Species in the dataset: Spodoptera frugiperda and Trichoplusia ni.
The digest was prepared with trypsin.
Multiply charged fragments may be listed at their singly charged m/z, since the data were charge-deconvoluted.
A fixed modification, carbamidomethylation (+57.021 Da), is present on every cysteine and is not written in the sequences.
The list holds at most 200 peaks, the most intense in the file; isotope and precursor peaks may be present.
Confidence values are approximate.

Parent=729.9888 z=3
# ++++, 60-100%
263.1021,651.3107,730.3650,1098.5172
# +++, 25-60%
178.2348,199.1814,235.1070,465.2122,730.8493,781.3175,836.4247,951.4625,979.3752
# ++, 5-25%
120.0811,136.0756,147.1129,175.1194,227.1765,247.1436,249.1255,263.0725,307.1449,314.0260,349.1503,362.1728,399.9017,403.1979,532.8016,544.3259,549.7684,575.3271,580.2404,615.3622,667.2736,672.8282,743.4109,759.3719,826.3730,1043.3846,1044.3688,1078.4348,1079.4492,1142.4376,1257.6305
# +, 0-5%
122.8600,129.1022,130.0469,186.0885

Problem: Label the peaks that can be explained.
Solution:
129.1022 y1-H2O+
136.0756 imm(Y)
147.1129 y1+
199.1814 a2+
227.1765 b2+
307.1449 y2+
349.1503 int QGY
465.2122 y4+
575.3271 b5+
580.2404 y5+
667.2736 y6+
781.3175 y7+
979.3752 y9-CH4SO+
1043.3846 y9+
1142.4376 y10+

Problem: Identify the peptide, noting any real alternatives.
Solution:
1. LLQGYVENEVDM(ox)NSDGTCK (99%)